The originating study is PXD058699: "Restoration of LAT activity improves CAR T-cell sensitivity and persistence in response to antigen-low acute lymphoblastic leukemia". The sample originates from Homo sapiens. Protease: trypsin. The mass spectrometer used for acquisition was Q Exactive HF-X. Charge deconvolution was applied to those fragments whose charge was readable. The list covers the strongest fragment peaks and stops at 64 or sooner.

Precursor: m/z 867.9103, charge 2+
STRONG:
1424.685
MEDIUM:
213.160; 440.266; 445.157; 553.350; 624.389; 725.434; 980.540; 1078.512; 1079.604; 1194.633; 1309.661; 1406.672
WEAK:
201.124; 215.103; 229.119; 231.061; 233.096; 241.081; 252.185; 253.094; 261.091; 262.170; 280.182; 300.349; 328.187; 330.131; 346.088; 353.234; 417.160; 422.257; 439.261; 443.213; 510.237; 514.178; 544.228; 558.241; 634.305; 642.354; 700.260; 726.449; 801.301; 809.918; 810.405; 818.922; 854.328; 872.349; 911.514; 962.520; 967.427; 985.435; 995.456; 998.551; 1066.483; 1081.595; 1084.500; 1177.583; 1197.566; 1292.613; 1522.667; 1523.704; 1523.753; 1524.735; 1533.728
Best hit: IVDDDVS[+79.9663]WTAISTTK[+4.0251]
Assignment confidence: confident, 99%
Mods: phosphorylation on S7 and a SILAC label on K15; Formula: C72H112[2H]4N17O30P; Calculated mass: 1733.8063 Da; Intensity explained: 78%; Backbone bonds with an ion: 12 of 14; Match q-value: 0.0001; Protein: BUD13 homolog (BUD13, Q9BRD0); Location: 51-65; Protein's organism: Homo sapiens; Neutral mass: 1733.806 Da
Peaks accounted for: 252.185 [y2], 353.234 [y3], 440.266 [y4], 553.350 [y5], 624.389 [y6], 725.434 [y7], 911.514 [y8], 1078.512 [y9], 1177.583 [y10], 1292.613 [y11], 1522.667 [y13], 213.160 [b2], 328.187 [b3], 443.213 [b4], 558.241 [b5], 422.257 [y4-H2O], 980.540 [y9-H3PO4], 1079.604 [y10-H3PO4], 1194.633 [y11-H3PO4], 1309.661 [y12-H3PO4], 1424.685 [y13-H3PO4], 1523.753 [y14-H3PO4], 1084.500 [b10-H3PO4], 818.922 [p-H3PO4²⁺], 201.124 [int(IS)], 215.103 [int(VD)], 231.061 [int(DD)], 330.131 [int(VDD)], 346.088 [int(DDD)], 445.157 [int(VDDD)]